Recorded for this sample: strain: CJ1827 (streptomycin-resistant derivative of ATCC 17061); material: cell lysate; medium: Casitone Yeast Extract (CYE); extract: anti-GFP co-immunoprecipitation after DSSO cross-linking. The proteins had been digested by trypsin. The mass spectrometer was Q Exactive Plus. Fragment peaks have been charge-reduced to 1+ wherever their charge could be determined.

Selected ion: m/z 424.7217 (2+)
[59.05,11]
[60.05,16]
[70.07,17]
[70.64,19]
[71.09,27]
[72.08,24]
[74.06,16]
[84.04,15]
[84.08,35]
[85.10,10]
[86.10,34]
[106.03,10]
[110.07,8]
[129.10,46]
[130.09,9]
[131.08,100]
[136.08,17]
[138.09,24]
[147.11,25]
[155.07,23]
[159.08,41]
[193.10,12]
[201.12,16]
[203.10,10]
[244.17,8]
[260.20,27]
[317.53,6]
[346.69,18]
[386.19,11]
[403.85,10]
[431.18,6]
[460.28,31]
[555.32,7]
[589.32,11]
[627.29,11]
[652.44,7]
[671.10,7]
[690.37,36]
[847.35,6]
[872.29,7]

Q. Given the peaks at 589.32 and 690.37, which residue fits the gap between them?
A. Spacing 101.05 -> threonine (T), residue mass 101.05.

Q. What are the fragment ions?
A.
147.11,y1 +K
260.20,y2 +I
460.28,y4 +AE
589.32,y5 +E
690.37,y6 +T
159.08,b2 +SA
129.10,y1-H2O
130.09,y1-NH3
60.05,a1
131.08,a2
431.18,internal TEAE
74.06,immonium T
84.04,immonium E-H2O
84.08,immonium K-NH3
86.10,immonium L/I

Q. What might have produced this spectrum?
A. SATEAEIK - 99%